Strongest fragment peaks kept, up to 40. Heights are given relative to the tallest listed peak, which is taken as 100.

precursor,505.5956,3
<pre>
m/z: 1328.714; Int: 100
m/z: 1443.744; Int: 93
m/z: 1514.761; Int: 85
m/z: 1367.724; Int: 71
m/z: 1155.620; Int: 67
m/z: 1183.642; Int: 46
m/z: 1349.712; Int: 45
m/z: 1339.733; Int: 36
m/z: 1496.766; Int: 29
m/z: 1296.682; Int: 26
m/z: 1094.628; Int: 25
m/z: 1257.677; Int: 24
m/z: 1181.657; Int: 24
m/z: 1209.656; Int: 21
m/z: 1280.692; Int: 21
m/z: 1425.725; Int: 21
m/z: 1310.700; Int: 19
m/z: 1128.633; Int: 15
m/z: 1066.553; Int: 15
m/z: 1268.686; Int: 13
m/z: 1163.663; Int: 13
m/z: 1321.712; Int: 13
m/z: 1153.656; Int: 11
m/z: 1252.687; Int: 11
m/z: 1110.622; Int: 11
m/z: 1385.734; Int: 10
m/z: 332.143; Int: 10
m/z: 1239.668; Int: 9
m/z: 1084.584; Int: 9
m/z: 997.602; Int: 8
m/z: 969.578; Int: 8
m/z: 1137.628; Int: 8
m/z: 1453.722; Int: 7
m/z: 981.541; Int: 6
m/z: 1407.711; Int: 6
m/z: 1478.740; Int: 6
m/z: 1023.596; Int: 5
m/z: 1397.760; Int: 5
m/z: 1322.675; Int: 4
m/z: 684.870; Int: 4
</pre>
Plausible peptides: {"ADAEVARRKSVPSE": "99%"}
Modified residues: none
Bond coverage: 8 of 13
From protein: Microtubule-associated protein 2 (Map2, P15146)
Protein positions: 828-841
Observed mass: 1513.765 Da
Stretches of unproven order: V5-S10
Peak identities:
mz,ion
332.143,y_3
1128.633,y_10
1257.677,y_11
1328.714,y_12
1443.744,y_13
1084.584,b_10
1183.642,b_11
1280.692,b_12
1367.724,b_13
1110.622,y_10-H2O
1239.668,y_11-H2O
1310.700,y_12-H2O
1425.725,y_13-H2O
1349.712,b_13-H2O
1252.687,a_12
1339.733,a_13
1514.761,precursor

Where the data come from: Sampled organism(s): Rattus norvegicus. Conditions of this sample: material: striatal slice releasate; extract: C18 microbead capture. Protease treatment was omitted before the peptides were measured. MS used: timsTOF Pro 2.